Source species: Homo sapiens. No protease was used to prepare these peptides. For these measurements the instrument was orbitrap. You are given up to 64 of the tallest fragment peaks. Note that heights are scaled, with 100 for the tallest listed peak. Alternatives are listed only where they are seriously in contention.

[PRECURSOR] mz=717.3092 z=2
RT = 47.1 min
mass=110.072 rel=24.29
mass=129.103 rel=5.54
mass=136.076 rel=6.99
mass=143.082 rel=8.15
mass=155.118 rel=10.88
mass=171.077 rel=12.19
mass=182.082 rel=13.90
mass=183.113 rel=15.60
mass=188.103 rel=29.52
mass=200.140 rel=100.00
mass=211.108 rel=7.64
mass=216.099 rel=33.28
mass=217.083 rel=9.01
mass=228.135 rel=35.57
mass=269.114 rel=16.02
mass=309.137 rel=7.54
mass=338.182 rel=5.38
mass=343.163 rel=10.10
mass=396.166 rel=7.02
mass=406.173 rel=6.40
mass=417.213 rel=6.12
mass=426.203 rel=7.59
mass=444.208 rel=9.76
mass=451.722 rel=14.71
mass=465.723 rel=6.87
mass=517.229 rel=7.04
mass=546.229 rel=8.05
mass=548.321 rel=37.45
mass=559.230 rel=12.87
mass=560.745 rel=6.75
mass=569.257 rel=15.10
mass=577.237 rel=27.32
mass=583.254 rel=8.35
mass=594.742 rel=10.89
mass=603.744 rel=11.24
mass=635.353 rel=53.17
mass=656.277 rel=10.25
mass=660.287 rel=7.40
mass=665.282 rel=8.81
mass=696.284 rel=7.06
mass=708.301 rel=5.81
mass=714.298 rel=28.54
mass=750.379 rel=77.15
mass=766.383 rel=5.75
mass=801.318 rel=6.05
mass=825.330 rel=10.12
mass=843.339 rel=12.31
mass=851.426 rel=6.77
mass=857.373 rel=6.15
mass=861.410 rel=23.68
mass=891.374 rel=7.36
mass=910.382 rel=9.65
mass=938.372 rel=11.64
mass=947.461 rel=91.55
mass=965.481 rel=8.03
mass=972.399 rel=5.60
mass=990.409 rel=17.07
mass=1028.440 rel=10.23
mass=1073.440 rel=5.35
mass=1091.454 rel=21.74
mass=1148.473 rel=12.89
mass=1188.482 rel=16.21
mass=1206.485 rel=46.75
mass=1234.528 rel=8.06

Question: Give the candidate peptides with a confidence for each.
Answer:
  NLDTFEHGGGHSY | very high, 99%

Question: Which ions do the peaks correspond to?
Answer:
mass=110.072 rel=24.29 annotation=H immonium
mass=129.103 rel=5.54 annotation=none
mass=136.076 rel=6.99 annotation=Y immonium
mass=143.082 rel=8.15 annotation=none
mass=155.118 rel=10.88 annotation=none
mass=171.077 rel=12.19 annotation=none
mass=182.082 rel=13.90 annotation=y1
mass=183.113 rel=15.60 annotation=none
mass=188.103 rel=29.52 annotation=none
mass=200.140 rel=100.00 annotation=a2
mass=211.108 rel=7.64 annotation=b2-NH3
mass=216.099 rel=33.28 annotation=none
mass=217.083 rel=9.01 annotation=internal-DT
mass=228.135 rel=35.57 annotation=b2
mass=269.114 rel=16.02 annotation=y2
mass=309.137 rel=7.54 annotation=none
mass=338.182 rel=5.38 annotation=none
mass=343.163 rel=10.10 annotation=b3
mass=396.166 rel=7.02 annotation=none
mass=406.173 rel=6.40 annotation=y3
mass=417.213 rel=6.12 annotation=none
mass=426.203 rel=7.59 annotation=b4-H2O
mass=444.208 rel=9.76 annotation=b4
mass=451.722 rel=14.71 annotation=none
mass=465.723 rel=6.87 annotation=none
mass=517.229 rel=7.04 annotation=none
mass=546.229 rel=8.05 annotation=y10^2+
mass=548.321 rel=37.45 annotation=none
mass=559.230 rel=12.87 annotation=y6-H2O
mass=560.745 rel=6.75 annotation=none
mass=569.257 rel=15.10 annotation=none
mass=577.237 rel=27.32 annotation=y6
mass=583.254 rel=8.35 annotation=b11^2+
mass=594.742 rel=10.89 annotation=y11-H2O^2+
mass=603.744 rel=11.24 annotation=y11^2+
mass=635.353 rel=53.17 annotation=none
mass=656.277 rel=10.25 annotation=none
mass=660.287 rel=7.40 annotation=y12^2+
mass=665.282 rel=8.81 annotation=none
mass=696.284 rel=7.06 annotation=y7-H2O
mass=708.301 rel=5.81 annotation=precursor-H2O^2+
mass=714.298 rel=28.54 annotation=y7
mass=750.379 rel=77.15 annotation=none
mass=766.383 rel=5.75 annotation=none
mass=801.318 rel=6.05 annotation=none
mass=825.330 rel=10.12 annotation=y8-H2O
mass=843.339 rel=12.31 annotation=y8
mass=851.426 rel=6.77 annotation=none
mass=857.373 rel=6.15 annotation=b7
mass=861.410 rel=23.68 annotation=none
mass=891.374 rel=7.36 annotation=none
mass=910.382 rel=9.65 annotation=none
mass=938.372 rel=11.64 annotation=none
mass=947.461 rel=91.55 annotation=none
mass=965.481 rel=8.03 annotation=none
mass=972.399 rel=5.60 annotation=y9-H2O
mass=990.409 rel=17.07 annotation=y9
mass=1028.440 rel=10.23 annotation=b10
mass=1073.440 rel=5.35 annotation=y10-H2O
mass=1091.454 rel=21.74 annotation=y10
mass=1148.473 rel=12.89 annotation=b11-NH3
mass=1188.482 rel=16.21 annotation=y11-H2O
mass=1206.485 rel=46.75 annotation=y11
mass=1234.528 rel=8.06 annotation=b12-H2O

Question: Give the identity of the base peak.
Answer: Peak m/z 200.140 -> a2: the first 2 residues (NL), charge 1+, minus CO.

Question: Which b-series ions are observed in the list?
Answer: b2, b3, b4, b7, b10 and b11.